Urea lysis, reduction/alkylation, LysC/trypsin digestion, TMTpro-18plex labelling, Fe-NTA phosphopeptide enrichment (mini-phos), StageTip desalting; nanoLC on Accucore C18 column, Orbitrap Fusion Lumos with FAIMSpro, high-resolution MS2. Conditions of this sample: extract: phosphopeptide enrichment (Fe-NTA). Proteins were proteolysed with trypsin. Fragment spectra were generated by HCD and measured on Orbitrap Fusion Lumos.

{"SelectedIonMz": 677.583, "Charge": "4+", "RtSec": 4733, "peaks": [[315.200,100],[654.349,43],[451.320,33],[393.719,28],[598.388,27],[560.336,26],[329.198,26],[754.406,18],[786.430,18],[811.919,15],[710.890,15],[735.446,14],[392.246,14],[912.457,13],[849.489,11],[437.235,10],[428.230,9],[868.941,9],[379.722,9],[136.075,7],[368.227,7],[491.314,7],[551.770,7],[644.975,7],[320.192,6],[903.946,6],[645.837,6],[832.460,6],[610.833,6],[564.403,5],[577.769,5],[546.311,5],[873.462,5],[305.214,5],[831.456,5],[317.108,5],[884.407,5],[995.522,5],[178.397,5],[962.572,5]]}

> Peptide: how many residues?
Residue count: 18.

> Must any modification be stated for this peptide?
Yes - a TMTpro tag on the N-terminus, phosphorylation on S3 and a TMTpro tag on K18.

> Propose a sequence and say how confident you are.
{"[TMTpro]-SVS[Phospho]PESNDSISEELNHFK[TMTpro]": "firm, 99%"}

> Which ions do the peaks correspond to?
305.214 -> tag ion, 317.108 -> internal-SND, 368.227 -> y_3++, 392.246 -> b_1, 451.320 -> y_1, 491.314 -> b_2, 546.311 -> y_6++, 560.336 -> b_3-H3PO4, 598.388 -> y_2, 610.833 -> y_7++, 645.837 -> y_8-NH3++, 654.349 -> y_8++, 710.890 -> y_9++, 735.446 -> y_3, 754.406 -> y_10++, 786.430 -> b_5-H3PO4, 811.919 -> y_11++, 832.460 -> y_4-NH3, 849.489 -> y_4, 868.941 -> y_12++, 873.462 -> b_6-H3PO4, 884.407 -> b_5, 903.946 -> y_13-NH3++, 912.457 -> y_13++, 962.572 -> y_5

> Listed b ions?
b1, b2 and b5.

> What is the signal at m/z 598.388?
mz=598.388; ion=y_2; description=the last 2 residues (FK), charge 1+

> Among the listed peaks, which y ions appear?
y1, y2, y3, y4, y5, y6, y7, y8, y9, y10, y11, y12 and y13.

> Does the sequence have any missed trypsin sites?
Zero.